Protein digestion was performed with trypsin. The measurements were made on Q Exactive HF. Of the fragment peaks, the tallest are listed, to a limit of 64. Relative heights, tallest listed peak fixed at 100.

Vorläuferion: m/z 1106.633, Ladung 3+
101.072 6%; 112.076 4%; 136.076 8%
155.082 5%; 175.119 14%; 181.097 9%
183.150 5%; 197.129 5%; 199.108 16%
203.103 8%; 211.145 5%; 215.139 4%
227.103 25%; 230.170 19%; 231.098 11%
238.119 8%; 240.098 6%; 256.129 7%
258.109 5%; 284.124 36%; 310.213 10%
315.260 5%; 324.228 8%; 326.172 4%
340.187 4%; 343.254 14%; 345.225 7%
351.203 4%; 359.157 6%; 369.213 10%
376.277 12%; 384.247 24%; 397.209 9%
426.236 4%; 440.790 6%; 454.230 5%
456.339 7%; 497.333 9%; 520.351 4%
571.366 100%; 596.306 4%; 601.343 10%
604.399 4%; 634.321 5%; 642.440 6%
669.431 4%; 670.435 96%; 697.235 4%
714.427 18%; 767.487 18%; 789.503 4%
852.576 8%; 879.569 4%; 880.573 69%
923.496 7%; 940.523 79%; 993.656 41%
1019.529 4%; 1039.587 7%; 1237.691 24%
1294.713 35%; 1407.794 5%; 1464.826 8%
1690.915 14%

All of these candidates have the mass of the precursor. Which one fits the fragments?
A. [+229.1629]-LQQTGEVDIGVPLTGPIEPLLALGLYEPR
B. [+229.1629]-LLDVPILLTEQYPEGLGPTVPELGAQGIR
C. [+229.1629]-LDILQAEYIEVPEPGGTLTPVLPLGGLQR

(B)
Number of matched b and y ions: 2 for A, 18 for B and 3 for C.

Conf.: 99%
Fragment ions: Imm-Q 101.072 | Imm-Y 136.076 | int GP 155.082 | y(1) 175.119 | int PT-18 181.097 | int PI-28 183.150 | int VP 197.129 | int PT 199.108 | int TE-28 203.103 | int PI 211.145 | int LT 215.139 | int PE 227.103 | tag ion 230.170 | int TE 231.098 | int GPT-18 238.119 | int EQ-18 240.098 | int GPT 256.129 | int EQ 258.109 | int PEG 284.124 | int VPI 310.213 | a(1) 315.260 | int PIL 324.228 | int VPE 326.172 | int PEL 340.187 | b(1) 343.254 | y(3) 345.225 | int TEQ 359.157 | int LGPT 369.213 | int PEGL 397.209 | int PEGLG 454.230 | b(2) 456.339 | b(3) 571.366 | int PELGAQ 596.306 | y(6) 601.343 | a(4) 642.440 | b(4) 670.435 | y(7) 714.427 | b(5) 767.487 | a(6) 852.576 | b(6) 880.573 | y(9)-17 923.496 | y(9) 940.523 | b(7) 993.656 | y(10) 1039.587 | y(12) 1237.691 | y(13) 1294.713 | y(14) 1407.794 | y(15) 1464.826 | y(17) 1690.915